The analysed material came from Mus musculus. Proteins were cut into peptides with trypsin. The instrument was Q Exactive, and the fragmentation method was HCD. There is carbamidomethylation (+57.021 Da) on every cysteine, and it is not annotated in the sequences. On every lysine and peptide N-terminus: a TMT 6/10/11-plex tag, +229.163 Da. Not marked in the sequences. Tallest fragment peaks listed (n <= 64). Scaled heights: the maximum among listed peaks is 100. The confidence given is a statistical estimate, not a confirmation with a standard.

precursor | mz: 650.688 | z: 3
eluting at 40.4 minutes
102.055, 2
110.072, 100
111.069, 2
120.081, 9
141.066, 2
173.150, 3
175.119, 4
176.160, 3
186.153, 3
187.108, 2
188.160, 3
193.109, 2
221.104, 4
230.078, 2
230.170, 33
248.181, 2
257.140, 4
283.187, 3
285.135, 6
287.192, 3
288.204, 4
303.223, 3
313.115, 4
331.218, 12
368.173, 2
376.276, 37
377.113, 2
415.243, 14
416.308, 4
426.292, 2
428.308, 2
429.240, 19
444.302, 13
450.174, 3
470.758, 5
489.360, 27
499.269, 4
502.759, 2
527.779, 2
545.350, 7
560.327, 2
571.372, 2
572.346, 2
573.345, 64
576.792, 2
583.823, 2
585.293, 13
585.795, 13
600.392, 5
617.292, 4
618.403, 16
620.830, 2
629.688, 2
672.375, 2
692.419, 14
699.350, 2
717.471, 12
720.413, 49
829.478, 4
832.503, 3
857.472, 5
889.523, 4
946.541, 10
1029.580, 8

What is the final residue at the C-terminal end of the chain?
It is lysine (K).

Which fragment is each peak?
y1 +K	376.276
y2 +L	489.360
y3 +E	618.403
y4 +V	717.471
y5 +D	832.503
y6 +G	889.523
y7 +G	946.541
b1 +T	331.218
b2 +I	444.302
b3 +E	573.345
b4 +F	720.413
b5 +H	857.472
b5++	429.240
b6++ +M(+15.99)	502.759
b9++ +GGD	617.292
y3-H2O	600.392
y8-CH4SO	1029.580
b2-H2O	426.292
a1	303.223
a2	416.308
a3	545.350
a4	692.419
a5	829.478
internal GGD	230.078
internal FH-CO	257.140
internal FH	285.135
internal M(+15.99)GGD	377.113
Imm-E	102.055
Imm-H	110.072
Imm-F	120.081
intact tag	230.170

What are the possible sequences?
#1 TIEFHM(+15.99)GGDVELK (prob. 99%)

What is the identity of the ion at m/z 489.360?
The peak at m/z 489.360 is y2: the last 2 residues (LK), charge 1+.

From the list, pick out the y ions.
y1, y2, y3, y4, y5, y6 and y7.

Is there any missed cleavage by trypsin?
No missed sites.

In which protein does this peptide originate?
Beta-sarcoglycan (Sgcb, P82349), residues 240 to 252 (not unique: other genes encoding it, 1).